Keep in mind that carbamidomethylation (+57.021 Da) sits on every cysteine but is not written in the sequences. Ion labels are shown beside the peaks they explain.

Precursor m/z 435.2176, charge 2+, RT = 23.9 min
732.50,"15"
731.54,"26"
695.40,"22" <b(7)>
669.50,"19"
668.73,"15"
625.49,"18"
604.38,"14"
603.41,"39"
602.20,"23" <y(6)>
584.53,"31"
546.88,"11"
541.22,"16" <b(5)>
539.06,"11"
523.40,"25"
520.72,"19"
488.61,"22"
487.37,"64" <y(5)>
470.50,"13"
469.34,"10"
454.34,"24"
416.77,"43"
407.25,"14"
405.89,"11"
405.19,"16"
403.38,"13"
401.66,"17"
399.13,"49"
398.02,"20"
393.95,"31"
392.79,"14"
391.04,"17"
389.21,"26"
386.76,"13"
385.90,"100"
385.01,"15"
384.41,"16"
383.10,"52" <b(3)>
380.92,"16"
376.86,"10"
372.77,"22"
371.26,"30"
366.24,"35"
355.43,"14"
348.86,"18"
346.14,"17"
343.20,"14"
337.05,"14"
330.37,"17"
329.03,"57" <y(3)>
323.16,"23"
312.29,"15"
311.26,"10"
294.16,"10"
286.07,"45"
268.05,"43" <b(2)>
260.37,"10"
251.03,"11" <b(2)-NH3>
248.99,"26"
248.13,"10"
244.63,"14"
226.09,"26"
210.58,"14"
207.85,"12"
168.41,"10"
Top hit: [-17.0265]-QRDASPGR (confidence 0.98)
PTMs: cyclisation to pyroglutamate on the N-terminus
Calculated monoisotopic mass: 868.4151 Da
Precursor error: +6.3 ppm
Bonds covered: 4 of 7
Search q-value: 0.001
Protein match: Synapsin-1 (SYN1, P17599)
Organism: Bos taurus
Precursor neutral mass: 868.421 Da

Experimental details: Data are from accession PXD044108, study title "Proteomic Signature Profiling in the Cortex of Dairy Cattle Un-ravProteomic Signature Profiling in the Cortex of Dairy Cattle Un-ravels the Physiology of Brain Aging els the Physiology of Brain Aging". The sample was obtained from Bos taurus. Experimental condition: material: brain cortex; health: healthy; treatment: aged (16-24 years). Proteins were cut into peptides with trypsin. Spectra were recorded on LTQ Orbitrap using CID fragmentation. Low-resolution MS/MS; allow 0.5 m/z on fragment masses.